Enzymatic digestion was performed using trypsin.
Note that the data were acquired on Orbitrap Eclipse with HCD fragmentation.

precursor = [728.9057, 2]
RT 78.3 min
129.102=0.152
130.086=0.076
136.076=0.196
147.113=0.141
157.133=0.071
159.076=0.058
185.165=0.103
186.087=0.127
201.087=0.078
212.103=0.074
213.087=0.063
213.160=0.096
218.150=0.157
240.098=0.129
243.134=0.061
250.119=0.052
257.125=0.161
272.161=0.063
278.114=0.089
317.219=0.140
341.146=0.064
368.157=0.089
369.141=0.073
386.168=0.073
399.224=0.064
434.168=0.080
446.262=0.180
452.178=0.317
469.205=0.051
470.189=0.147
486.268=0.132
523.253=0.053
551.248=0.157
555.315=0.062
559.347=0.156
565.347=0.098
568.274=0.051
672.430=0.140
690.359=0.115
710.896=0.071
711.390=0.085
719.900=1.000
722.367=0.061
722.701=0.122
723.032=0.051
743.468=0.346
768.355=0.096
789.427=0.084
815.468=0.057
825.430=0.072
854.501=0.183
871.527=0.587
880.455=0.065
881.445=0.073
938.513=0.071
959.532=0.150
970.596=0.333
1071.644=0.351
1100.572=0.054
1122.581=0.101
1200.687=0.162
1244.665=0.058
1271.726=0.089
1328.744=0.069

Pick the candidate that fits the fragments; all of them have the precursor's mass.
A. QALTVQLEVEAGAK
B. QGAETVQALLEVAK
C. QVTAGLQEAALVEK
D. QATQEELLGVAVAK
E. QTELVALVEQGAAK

QGAETVQALLEVAK, candidate B. For the b and y ions, the match counts are 3 for A, 16 for B, 3 for C, 4 for D and 5 for E.

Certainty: 0.99
Peak annotations: y1-H2O at 129.10; y1-NH3 at 130.09; y1 at 147.11; b2 at 186.09; int AE at 201.09; y2 at 218.15; b3-NH3 at 240.10; int LE at 243.13; b3 at 257.13; y3 at 317.22; b4-H2O at 368.16; b4-NH3 at 369.14; b4 at 386.17; y4 at 446.26; b5-H2O at 469.21; b5-NH3 at 470.19; y5 at 559.35; b6-H2O at 568.27; y6 at 672.43; prec-H2O^2+ at 719.90; y7 at 743.47; b8-NH3 at 768.36; y8-NH3 at 854.50; y8 at 871.53; b9-H2O at 880.46; b9-NH3 at 881.45; y9 at 970.60; y10 at 1071.64; b11-H2O at 1122.58; y11 at 1200.69; y12 at 1271.73; y13 at 1328.74
Probable second peptide in the scan: VIADVGLVGFPNAGK, charge 2, m/z 728.91; its peaks: b2 at 213.16; b4 at 399.22; y5 at 486.27; b6 at 555.32; y7 at 690.36; y8 at 789.43; y10 at 959.53; y13 at 1244.67